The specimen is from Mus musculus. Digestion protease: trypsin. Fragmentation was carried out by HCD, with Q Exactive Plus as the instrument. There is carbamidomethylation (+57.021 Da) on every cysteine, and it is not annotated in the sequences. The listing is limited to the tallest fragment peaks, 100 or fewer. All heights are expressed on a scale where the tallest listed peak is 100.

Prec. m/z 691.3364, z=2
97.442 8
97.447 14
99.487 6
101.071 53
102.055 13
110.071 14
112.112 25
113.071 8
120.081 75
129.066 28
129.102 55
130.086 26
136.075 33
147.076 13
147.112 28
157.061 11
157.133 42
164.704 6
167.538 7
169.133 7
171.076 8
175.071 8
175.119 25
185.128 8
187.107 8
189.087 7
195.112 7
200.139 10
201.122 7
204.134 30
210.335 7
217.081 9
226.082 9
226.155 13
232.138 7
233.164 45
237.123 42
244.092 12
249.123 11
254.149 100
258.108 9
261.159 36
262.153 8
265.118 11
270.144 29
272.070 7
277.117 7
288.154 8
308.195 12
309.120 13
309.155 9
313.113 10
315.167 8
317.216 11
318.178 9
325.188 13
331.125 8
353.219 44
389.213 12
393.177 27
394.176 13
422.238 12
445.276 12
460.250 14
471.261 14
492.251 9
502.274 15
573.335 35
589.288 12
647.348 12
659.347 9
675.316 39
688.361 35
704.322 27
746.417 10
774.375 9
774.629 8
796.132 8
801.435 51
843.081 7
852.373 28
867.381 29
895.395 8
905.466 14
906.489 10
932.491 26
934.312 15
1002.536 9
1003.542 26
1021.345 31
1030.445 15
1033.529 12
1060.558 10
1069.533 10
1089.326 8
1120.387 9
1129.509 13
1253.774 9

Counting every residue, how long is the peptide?
It has 15 residues.

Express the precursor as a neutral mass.
In daltons, 1380.658, from (m/z − 1.00728) × 2.

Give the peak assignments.
147.11: y1
204.13: y2
317.22: y3
445.28: y5
573.34: y7
688.36: y8
932.49: y10
1033.53: y11
175.07: b2
129.10: y1-18
130.09: y1-17
187.11: y2-17
157.06: b2-18
244.09: b3-18
331.13: b4-18
147.08: a2

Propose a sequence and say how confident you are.
SSSSTMLDGAGALGK
Reliability: very high
Not ruled out: none close